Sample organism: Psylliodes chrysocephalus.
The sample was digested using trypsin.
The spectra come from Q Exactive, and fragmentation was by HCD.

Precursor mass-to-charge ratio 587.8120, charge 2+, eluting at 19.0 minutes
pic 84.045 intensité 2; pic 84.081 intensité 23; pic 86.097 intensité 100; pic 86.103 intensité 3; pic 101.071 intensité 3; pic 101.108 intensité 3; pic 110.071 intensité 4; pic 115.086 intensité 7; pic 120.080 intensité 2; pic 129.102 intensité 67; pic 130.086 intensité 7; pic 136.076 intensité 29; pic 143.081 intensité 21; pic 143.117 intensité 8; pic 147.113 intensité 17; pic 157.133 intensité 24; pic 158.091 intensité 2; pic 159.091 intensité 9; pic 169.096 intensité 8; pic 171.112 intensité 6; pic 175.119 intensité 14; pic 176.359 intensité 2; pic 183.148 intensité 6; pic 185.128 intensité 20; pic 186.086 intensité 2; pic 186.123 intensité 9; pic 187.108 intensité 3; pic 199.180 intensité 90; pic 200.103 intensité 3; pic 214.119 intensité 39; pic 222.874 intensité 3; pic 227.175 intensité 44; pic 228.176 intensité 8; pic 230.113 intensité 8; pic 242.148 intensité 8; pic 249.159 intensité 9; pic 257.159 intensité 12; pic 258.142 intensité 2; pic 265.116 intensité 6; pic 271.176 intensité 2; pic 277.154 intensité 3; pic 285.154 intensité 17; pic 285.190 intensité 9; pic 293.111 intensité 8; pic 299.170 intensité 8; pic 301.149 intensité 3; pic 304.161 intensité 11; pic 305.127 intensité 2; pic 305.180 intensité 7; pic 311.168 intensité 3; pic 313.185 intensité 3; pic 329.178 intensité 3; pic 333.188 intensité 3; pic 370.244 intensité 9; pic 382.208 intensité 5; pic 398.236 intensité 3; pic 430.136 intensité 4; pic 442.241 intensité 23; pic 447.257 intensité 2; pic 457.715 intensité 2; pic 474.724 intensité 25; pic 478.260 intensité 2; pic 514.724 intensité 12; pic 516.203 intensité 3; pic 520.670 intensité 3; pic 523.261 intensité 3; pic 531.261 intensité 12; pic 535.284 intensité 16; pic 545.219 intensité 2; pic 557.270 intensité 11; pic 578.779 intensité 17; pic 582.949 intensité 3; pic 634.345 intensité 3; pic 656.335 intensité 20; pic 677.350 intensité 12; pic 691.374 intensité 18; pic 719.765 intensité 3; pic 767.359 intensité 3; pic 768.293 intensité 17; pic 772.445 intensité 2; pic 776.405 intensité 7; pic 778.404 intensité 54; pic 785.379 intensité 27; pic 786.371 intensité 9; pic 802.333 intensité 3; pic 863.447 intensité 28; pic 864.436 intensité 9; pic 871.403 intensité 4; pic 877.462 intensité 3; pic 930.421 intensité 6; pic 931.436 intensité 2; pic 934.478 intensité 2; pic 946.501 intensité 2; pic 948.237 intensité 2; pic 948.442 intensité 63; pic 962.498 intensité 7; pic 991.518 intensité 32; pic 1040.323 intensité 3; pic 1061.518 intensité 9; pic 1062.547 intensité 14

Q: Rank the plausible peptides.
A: ILYEVDHGTK, probability 90%

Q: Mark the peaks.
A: 86.097: immonium L/I; 199.180: a2; 129.102: y1-H2O; 948.442: y8; 227.175: b2; 136.076: immonium Y; 785.379: y7; 474.724: y8++; 442.241: y4; 84.081: immonium K-NH3; 656.335: y6; 147.113: y1; 531.261: y9++; 557.270: y5; 1061.518: y9; 249.159: internal LY-CO; 293.111: internal YE; 130.086: y1-NH3; 305.180: y3; 930.421: y8-H2O; 265.116: internal YE-CO; 110.071: immonium H; 101.108: immonium K; 767.359: y7-H2O; 277.154: internal LY; 84.045: immonium E-H2O
Likely co-fragmented peptide: IAGGVSGVGTTTR (2+), giving 175.119: y1; 185.128: b2; 242.148: b3; 299.170: b4; 478.260: y4; 535.284: y5; 691.374: y7; 778.404: y8; 991.518: y11; 1062.547: y12